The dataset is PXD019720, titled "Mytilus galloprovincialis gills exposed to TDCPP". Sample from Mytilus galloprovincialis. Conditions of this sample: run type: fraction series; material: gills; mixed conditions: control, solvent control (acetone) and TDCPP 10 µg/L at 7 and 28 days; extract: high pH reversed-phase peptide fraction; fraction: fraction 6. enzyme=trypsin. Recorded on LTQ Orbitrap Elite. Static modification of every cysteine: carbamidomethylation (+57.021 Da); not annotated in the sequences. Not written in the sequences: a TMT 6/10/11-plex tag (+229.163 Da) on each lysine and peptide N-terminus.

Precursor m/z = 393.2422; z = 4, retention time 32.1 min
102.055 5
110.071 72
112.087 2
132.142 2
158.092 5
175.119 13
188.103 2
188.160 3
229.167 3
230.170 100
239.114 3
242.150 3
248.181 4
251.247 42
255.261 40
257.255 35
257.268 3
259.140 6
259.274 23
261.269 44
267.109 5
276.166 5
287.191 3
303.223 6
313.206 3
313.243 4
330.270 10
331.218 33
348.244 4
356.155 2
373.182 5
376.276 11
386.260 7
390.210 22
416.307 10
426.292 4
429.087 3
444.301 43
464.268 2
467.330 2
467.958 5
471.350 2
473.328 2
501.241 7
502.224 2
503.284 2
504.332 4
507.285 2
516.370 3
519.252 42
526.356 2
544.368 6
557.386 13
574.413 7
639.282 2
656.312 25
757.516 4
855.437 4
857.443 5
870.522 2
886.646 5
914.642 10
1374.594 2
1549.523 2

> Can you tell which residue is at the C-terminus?
Arginine, written R.

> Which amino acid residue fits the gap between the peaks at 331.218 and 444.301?
Delta = 113.083; match: leucine or isoleucine (L/I) (residue mass 113.084).

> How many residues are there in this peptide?
Its length is 9 residues.

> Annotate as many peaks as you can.
y1 (175.119), y2 (276.166), y3 (390.210), y4 (519.252), y5 (656.312), y6(2+) (507.285), b1 (331.218), b2 (444.301), b3 (557.386), b4 (914.642), b5(2+) (526.356), y1-NH3 (158.092), y2-NH3 (259.140), y3-NH3 (373.182), y4-H2O (501.241), y4-NH3 (502.224), y5-NH3 (639.282), b2-H2O (426.292), a1 (303.223), a2 (416.307), a4 (886.646), internal HE-CO (239.114), internal HE (267.109), internal IK (471.350), imm E (102.055), imm H (110.071), imm R-NH3 (112.087), cleaved tag (230.170)

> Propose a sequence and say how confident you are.
TIIKHENTR
Confidence: very high, 99%
Alternatives: none

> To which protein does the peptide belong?
Prostaglandin reductase 1 (MGAL_10B012556, A0A8B6D491), residues 95 to 103.

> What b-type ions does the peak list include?
b1, b2, b3, b4 and b5.

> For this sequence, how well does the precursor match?
The expected m/z is 393.2424, making the error -0.5 ppm.

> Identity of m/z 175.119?
The ion at m/z 175.119 is y1, corresponding to the last residue (R), charge 1+.